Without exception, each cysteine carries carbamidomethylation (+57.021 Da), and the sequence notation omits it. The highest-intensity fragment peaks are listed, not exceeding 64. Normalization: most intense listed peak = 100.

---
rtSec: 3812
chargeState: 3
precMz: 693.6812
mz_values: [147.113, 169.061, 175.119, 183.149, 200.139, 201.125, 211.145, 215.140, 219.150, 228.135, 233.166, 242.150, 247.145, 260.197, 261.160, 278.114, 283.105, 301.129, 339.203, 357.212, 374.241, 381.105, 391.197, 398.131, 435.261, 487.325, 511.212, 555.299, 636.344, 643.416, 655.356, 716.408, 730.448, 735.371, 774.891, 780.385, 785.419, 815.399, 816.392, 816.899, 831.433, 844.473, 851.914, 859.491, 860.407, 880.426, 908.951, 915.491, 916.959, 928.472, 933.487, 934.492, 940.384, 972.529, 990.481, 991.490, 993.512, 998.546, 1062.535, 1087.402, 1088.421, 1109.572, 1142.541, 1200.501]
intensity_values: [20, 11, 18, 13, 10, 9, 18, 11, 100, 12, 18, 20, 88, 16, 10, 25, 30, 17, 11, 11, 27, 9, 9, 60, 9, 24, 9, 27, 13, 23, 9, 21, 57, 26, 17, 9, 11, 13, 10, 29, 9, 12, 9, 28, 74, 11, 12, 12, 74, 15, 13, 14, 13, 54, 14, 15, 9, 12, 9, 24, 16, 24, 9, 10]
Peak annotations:
y1 +R: 175.119
y8: 716.408
y9 +Q: 844.473
y10 +A: 915.491
y11 +G: 972.529
y12 +H: 1109.572
y12(2+): 555.299
y14(2+) +SL: 655.356
y15(2+) +C: 735.371
y16(2+) +Y: 816.899
y17(2+) +S: 860.407
y18(2+) +L: 916.959
y19(2+) +F: 990.481
b2 +VF: 247.145
y17-17(2+): 851.914
b16-18(2+): 815.399
a2: 219.150
int(LS): 201.125
int(GGL): 228.135
int(FL-28): 233.166
int(GLA): 242.150
int(FL): 261.160
Best hit: VFLSYCSLHGAQGGGLASVR (90%)
Modifications: only the fixed ones
Calculated monoisotopic mass: 2078.0367 Da
Precursor error: -7.2 ppm
Bond coverage: 12 of 19
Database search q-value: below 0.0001
Source protein: DmX-like protein 2 (Dmxl2, Q8BPN8)
Position in protein: 2152-2171
Taxon: Mus musculus

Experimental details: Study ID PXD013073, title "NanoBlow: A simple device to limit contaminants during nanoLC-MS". Biological source: Mus musculus. Recorded for this sample: material: brain tryptic digest; dose: 100 ng peptide injected. The peptides result from digestion with trypsin. MS instrument: Q Exactive | fragmentation: HCD.